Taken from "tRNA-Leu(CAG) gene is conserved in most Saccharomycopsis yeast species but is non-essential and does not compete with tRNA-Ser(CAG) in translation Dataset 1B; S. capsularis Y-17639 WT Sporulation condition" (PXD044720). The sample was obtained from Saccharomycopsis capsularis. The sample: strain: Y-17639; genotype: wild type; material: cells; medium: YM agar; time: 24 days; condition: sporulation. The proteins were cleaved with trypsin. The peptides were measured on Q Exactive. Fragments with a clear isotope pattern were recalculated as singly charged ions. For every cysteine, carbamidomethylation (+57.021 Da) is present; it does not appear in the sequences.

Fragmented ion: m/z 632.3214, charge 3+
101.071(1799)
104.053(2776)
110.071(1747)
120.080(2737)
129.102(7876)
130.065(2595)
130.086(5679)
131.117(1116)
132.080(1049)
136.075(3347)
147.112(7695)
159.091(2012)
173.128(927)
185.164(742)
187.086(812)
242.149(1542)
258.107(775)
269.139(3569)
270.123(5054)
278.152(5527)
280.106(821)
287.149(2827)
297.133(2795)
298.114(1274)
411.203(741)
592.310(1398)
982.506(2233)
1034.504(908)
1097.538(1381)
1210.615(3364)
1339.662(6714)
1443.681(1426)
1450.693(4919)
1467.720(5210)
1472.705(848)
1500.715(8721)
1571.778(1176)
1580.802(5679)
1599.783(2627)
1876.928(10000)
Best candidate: QWLQEIDRYATGGVMK - 99%
Modified residues: none
Molecular formula: C84H131N23O25S
Monoisotopic mass: 1893.9407 Da
Mass error: +0.9 ppm
Bonds covered: 9 of 15
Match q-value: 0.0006
Precursor neutral mass: 1893.942 Da
Order not fixed by the main ion series: Q1-W2, R8-A10, T11-V14
Peak identities: y1 at 147.11, y2 at 278.15, y6 at 592.31, y9 at 982.51, y10 at 1097.54, y11 at 1210.62, y12 at 1339.66, y13 at 1467.72, y14 at 1580.80, y1-H2O at 129.10, y1-NH3 at 130.09, y13-NH3 at 1450.69, b2-H2O at 297.13, b2-NH3 at 298.11, b3-NH3 at 411.20, b13-H2O at 1500.72, b14-H2O at 1599.78, a1 at 101.07, a2 at 287.15, internal LQ at 242.15, internal QE at 258.11, immonium M at 104.05, immonium Y at 136.08, immonium W at 159.09